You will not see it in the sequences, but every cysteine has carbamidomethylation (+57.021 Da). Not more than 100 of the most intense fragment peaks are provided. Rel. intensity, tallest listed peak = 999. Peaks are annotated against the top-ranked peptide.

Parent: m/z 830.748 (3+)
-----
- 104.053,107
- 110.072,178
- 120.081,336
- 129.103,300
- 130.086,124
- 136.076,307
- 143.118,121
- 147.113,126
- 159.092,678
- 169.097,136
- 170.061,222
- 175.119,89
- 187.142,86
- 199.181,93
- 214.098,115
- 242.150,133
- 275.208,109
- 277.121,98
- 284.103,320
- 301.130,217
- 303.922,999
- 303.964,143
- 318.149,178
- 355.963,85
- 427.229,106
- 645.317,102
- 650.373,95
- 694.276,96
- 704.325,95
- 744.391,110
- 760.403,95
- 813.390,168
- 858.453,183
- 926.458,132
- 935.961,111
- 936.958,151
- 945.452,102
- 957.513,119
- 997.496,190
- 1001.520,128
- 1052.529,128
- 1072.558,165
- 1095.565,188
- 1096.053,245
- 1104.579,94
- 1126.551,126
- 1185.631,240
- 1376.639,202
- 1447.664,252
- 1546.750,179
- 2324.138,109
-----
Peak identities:
147.113  y1
275.208  y2
926.458  y7
997.496  y8
1126.551  y9
645.317  y10++
1376.639  y11
1447.664  y12
1546.750  y13
1001.520  y17++
1095.565  y19++
301.130  b2
129.103  y1-H2O
130.086  y1-NH3
935.961  y16-H2O++
284.103  b2-NH3
813.390  b7-H2O
242.150  internal LQ
104.053  Imm-M
136.076  Imm-Y
159.092  Imm-W
ID: WNSTLQTLVASYEAYEDLMKK
Assignment confidence: 99%
Not ruled out: none
Elemental formula: C112H172N26O36S; Intensity explained: 46%; Backbone bonds with an ion: 11 of 20; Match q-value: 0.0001; Observed mass: 2489.222 Da

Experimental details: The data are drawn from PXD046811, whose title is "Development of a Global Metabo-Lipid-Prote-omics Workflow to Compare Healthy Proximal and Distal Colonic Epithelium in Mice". Material from Mus musculus was analysed. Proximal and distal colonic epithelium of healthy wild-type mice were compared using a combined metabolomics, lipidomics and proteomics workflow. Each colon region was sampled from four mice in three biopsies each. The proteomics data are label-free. Recorded for this sample: genotype: wild type; health: healthy. Peptides were produced with trypsin as the protease. The fragmentation method was HCD, and the measurements were made on Q Exactive HF-X.